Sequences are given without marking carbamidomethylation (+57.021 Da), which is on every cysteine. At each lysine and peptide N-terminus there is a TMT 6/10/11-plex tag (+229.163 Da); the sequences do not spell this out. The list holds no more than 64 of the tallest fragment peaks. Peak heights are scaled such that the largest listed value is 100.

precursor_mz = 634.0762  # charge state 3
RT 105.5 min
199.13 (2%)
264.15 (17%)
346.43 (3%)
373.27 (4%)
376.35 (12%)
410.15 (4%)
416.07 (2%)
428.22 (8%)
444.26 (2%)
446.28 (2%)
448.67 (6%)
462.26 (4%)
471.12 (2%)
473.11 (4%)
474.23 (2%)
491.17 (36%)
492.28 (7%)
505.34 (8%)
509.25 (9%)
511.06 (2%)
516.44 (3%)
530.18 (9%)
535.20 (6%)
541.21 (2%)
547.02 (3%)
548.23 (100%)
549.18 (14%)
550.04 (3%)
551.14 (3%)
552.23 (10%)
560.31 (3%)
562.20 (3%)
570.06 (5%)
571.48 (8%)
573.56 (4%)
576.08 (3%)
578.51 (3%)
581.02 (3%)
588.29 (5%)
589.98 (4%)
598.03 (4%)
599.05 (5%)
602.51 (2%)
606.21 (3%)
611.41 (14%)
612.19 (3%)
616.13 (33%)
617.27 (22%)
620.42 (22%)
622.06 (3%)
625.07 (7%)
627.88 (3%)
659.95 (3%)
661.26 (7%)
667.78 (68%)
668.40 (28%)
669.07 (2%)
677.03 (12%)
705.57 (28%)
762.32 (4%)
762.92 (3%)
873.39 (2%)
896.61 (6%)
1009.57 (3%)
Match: TILLLLLETLGDK
Est. probability: 99%
Competing matches: none
Modified residues: only the fixed ones
Chemical formula: C83[13C]8H160N16[15N]2O24
Calculated monoisotopic mass: 1899.2062 Da
Precursor error: +0.3 ppm
Share of listed intensity explained: 62%
Bonds covered: 9 of 12
Peak labels: 376.35 y1 +K, 491.17 y2 +D, 548.23 y3 +G, 661.26 y4 +L, 762.32 y5 +T, 446.28 y6++ +E, 616.13 y9++ +LLL, 444.26 b2 +TI, 896.61 b6, 1009.57 b7 +L, 620.42 b9++ +ET, 677.03 b10++ +L, 705.57 b11++ +G, 530.18 y3-H2O, 611.41 b9-H2O++, 667.78 b10-H2O++, 492.28 y2 13C, 549.18 y3 13C

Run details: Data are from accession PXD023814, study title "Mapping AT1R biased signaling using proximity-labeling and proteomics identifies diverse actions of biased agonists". Sample organism: Homo sapiens. Conditions of this sample: material: cells (streptavidin-enriched proximity-labeled proteins); genotype: doxycycline-inducible AT1R-APEX overexpression; extract: biotin-streptavidin enrichment; method: TMT multiplexed labeling, Orbitrap. Enzymatic digestion was performed using trypsin. Fragmentation type: CID. Fragment m/z values are accurate only to about 0.5.